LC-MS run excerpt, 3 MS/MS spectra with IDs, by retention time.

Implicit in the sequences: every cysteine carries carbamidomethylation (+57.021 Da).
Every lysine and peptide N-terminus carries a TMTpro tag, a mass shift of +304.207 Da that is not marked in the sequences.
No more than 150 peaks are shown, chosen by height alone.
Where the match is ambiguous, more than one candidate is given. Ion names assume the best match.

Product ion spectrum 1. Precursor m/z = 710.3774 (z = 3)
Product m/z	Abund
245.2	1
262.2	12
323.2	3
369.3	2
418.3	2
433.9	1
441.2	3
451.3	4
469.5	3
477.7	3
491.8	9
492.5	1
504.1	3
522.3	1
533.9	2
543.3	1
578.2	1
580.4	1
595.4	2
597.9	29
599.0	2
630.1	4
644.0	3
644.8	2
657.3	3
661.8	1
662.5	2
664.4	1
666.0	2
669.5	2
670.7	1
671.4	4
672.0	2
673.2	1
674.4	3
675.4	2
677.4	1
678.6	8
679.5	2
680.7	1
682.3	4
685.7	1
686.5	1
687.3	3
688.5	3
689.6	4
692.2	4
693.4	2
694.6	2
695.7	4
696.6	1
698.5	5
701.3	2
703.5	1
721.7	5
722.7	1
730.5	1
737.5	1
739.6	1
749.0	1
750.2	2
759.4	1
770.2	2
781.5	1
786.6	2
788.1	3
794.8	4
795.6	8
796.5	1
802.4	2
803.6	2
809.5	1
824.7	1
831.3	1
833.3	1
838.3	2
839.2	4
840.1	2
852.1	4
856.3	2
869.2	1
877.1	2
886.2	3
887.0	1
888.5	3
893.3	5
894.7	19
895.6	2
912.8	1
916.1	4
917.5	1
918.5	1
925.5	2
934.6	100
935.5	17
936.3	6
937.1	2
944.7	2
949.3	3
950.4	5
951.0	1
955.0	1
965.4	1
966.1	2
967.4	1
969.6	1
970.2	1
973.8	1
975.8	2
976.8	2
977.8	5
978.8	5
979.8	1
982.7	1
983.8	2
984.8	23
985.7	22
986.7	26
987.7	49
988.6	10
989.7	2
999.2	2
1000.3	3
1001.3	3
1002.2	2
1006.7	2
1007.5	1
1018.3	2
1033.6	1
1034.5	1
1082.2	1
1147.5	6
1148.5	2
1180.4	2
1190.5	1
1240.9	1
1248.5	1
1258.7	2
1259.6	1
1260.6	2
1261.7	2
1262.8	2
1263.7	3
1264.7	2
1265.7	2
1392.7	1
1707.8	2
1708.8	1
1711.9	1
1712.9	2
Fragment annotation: 262.2 -> y2 +SR, 687.3 -> y5 +FYD, 1147.5 -> y9, 491.8 -> b4^2, 597.9 -> b6^2 +PD, 671.4 -> b7^2 +F, 795.6 -> b9^2 +TF, 877.1 -> b10^2 +Y, 934.6 -> b11^2 +D, 1148.5 -> y9 iso1
Peptide candidates:
* KGSTPDFTFYDSR [99%]

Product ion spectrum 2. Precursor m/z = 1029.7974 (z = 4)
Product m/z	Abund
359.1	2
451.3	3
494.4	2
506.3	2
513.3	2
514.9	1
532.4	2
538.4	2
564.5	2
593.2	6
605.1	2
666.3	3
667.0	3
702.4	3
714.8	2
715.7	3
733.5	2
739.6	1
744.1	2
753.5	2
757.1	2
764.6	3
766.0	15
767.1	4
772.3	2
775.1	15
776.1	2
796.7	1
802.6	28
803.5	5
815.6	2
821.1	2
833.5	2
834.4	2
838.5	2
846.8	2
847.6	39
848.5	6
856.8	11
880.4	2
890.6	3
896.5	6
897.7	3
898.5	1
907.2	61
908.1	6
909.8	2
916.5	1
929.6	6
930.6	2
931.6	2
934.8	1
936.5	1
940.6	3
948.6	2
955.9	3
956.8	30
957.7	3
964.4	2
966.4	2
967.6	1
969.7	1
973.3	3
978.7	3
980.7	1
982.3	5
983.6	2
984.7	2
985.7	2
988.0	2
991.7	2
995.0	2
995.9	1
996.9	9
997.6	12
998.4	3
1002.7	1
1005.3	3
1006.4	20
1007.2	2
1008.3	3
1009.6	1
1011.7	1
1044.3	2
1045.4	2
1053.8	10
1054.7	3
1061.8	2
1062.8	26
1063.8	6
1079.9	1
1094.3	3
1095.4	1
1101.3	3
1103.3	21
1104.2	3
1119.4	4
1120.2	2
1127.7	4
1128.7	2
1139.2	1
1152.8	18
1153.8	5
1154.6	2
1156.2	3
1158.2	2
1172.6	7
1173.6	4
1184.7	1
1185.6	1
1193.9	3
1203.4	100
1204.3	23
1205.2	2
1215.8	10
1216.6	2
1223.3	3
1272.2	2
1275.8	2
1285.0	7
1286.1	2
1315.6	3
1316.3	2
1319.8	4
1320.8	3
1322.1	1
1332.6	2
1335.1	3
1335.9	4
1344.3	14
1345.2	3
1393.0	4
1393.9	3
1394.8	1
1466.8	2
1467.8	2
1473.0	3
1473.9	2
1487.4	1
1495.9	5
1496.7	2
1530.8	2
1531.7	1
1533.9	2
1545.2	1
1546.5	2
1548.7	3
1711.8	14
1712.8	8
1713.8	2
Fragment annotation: 451.3 -> y1 +K, 538.4 -> y2 +S, 907.2 -> y11^2, 956.8 -> y12^2 +V, 1006.4 -> y13^2 +V, 1062.8 -> y14^2 +I, 1203.4 -> y17^2 +PAI, 802.6 -> y17^3, 1473.0 -> y21^2, 1546.5 -> y22^2 +F, 733.5 -> b4, 896.5 -> b5 +Y, 1172.6 -> b7 +EF, 1332.6 -> b8 +C, 1548.7 -> b10 +DT, 775.1 -> b10^2, 1711.8 -> b11 +Y, 996.9 -> b14^2 +PAI, 1103.3 -> b16^2 +IV, 1152.8 -> b17^2 +V, 1315.6 -> b8-17, 847.6 -> b11-18^2, 856.8 -> y18^3 or b11^2, 1053.8 -> b15^2 or y14-18^2, 897.7 -> b5 iso1, 1173.6 -> b7 iso1, 1712.8 -> b11 iso1
Peptide candidates:
* INSNYEFCDTYPAIIVVPTSVKDDDLSK [99%]

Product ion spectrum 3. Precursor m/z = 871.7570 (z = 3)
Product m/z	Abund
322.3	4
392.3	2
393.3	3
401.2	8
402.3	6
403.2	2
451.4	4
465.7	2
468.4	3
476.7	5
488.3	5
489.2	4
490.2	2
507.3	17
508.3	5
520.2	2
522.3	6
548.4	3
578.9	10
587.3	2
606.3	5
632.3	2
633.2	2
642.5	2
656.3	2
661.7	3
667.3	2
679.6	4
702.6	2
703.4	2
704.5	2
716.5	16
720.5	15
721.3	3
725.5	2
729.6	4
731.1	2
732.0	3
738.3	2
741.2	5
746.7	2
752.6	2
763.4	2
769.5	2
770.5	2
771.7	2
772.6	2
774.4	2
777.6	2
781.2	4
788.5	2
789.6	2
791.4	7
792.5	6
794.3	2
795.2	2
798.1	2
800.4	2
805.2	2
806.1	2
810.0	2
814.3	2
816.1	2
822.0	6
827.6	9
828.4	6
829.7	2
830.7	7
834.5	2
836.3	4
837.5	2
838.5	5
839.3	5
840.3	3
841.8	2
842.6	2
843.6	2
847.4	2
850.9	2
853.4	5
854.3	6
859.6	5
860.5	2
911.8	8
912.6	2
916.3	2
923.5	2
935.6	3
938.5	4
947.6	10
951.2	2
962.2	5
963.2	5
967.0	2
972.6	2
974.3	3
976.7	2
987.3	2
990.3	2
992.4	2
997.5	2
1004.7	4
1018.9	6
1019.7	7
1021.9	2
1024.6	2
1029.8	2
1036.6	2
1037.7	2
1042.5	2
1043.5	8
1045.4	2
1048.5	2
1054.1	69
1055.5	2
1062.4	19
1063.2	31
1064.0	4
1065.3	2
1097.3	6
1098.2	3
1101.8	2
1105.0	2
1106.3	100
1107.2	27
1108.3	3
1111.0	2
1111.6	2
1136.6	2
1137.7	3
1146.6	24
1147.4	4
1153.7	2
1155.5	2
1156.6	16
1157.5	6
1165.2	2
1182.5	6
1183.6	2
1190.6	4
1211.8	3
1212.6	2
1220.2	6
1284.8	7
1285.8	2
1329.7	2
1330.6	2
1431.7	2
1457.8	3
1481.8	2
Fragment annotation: 393.3 -> y3 +AFR, 507.3 -> y4 +N, 606.3 -> y5 +V, 720.5 -> y6 +N, 791.4 -> y7 +A, 938.5 -> y8 +F, 1182.5 -> y10 +ED, 1329.7 -> y11 +F, 468.4 -> b1 +Y, 656.3 -> b3 +GM, 1043.5 -> b6 +NCL, 1156.6 -> b7 +I, 578.9 -> b7^2, 1284.8 -> b8 +Q, 716.5 -> b9^2 +F, 911.8 -> b12^2 +EDF, 947.6 -> b13^2 +A, 1054.1 -> b15^2 +NV, 1146.6 -> b17^2 +NA, 774.4 -> y7-17, 508.3 -> y4 iso1, 721.3 -> y6 iso1, 1157.5 -> b7 iso1, 1183.6 -> y10 iso1, 1285.8 -> b8 iso1, 1330.6 -> y11 iso1
Peptide candidates:
* YGMNCLIQFEDFANVNAFR [90%]

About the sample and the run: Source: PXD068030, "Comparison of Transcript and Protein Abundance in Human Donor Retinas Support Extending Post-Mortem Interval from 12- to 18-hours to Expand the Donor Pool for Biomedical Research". The sample analysed here came from Homo sapiens. Experimental condition: material: retina (macular punch inferior to fovea); mixed in multiplex: post-mortem interval 12 h and 18 h, 7 donors; fraction: high pH fraction 30% acetonitrile. Proteins were cut into peptides with trypsin. Which instrument and fragmentation? Orbitrap Eclipse and CID. Fragment m/z values are accurate only to about 0.5.